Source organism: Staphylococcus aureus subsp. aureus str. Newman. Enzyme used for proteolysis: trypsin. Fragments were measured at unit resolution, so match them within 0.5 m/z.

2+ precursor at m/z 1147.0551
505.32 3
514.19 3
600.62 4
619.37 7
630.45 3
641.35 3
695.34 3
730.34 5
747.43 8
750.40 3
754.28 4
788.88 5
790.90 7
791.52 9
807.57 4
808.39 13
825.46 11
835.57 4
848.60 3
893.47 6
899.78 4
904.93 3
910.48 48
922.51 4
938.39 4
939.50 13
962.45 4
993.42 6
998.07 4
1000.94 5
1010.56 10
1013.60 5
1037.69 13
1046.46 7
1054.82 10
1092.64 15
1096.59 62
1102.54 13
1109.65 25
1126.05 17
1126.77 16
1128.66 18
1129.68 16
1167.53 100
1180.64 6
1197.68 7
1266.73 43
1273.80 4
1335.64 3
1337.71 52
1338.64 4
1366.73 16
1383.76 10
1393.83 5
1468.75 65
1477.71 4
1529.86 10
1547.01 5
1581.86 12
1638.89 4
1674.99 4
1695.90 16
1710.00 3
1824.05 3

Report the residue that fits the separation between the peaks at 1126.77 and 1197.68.
The gap comes to 70.91. The residue that fits is alanine (A), residue mass 71.04.

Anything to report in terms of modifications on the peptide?
No reportable modification.

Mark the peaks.
505.32 y5+ | 619.37 y6+ | 747.43 y7+ | 910.48 y8+ | 1096.59 y9+ | 1167.53 y10+ | 1266.73 y11+ | 1337.71 y12+ | 1468.75 y13+ | 1581.86 y14+ | 791.52 y14++ | 1695.90 y15+ | 848.60 y15++ | 1824.05 y16+ | 998.07 y18++ | 1054.82 y19++ | 825.46 b8+ | 1126.77 b11+ | 1197.68 b12+ | 1383.76 b13+ | 1674.99 b15+ | 730.34 y7-NH3+ | 893.47 y8-NH3+ | 1102.54 y20-H2O++ | 695.34 b7-NH3+ | 807.57 b8-H2O+ | 808.39 b8-NH3+ | 939.50 b9-NH3+ | 1010.56 b10-NH3+ | 1109.65 b11-NH3+ | 1180.64 b12-NH3+ | 1366.73 b13-NH3+ | 1529.86 b14-NH3+ | 1338.64 y12+ iso1

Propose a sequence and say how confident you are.
ANLGNQNIMAVAWYQNSAEAK
Assignment confidence: almost certain, 99%
Not ruled out: none

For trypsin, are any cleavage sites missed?
No, none.

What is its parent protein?
5'-nucleotidase, lipoprotein e(P4) family protein (NWMN_0249, A0A0H3K5Z1), residues 51 to 71.

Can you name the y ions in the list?
y5, y6, y7, y8, y9, y10, y11, y12, y13, y14, y15, y16, y18 and y19.

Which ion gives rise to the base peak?
m/z 1167.53 is labelled y10+, which refers to the last 10 residues (AWYQNSAEAK), charge 1+.